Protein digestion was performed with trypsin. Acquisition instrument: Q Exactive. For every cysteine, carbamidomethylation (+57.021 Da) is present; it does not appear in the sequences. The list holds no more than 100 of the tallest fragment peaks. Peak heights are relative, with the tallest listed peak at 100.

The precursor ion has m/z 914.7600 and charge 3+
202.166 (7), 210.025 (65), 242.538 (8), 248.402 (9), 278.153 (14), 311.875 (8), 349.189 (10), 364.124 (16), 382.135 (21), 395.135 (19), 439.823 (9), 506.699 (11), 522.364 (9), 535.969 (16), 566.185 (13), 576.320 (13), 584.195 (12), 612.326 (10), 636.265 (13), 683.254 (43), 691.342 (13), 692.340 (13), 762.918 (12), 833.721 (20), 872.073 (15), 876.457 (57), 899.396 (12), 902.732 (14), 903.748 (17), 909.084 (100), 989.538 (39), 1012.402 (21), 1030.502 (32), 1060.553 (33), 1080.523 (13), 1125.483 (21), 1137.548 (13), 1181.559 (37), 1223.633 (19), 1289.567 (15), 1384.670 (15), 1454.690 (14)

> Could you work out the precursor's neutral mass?
That works out to 2741.258 Da: (m/z − 1.00728) × 3.

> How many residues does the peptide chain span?
24 amino acid residues.

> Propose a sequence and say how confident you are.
{"EDHSDVSNQLYACYAIGKDVQAMK": 0.99}

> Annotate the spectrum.
y2 (278.153) | y3 (349.189) | b3-H2O (364.124) | b3 (382.135) | int. YAC (395.135) | b9 2+ (506.699) | b5-H2O (566.185) | y5 (576.320) | b5 (584.195) | y11 2+ (612.326) | b11-NH3 2+ (636.265) | b6 (683.254) | y6 (691.342) | y12 2+ (692.340) | y8 (876.457) | precursor-NH3 3+ (909.084) | y9 (989.538) | b9 (1012.402) | y18 2+ (1030.502) | b10 (1125.483) | y20 2+ (1137.548) | y11 (1223.633) | b23-H2O 2+ (1289.567) | y13 (1454.690)

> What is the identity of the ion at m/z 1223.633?
Ion: y11. m/z: 1223.633. Corresponds to the last 11 residues (YAIGKDVQAMK), charge 1+.

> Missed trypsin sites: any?
Cleavage was missed after K18, for a total of 1.

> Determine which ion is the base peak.
Assignment for m/z 909.084: precursor-NH3 3+, i.e. the whole peptide after loss of ammonia.

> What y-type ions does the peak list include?
y2, y3, y5, y6, y8, y9, y11, y12, y13, y18 and y20.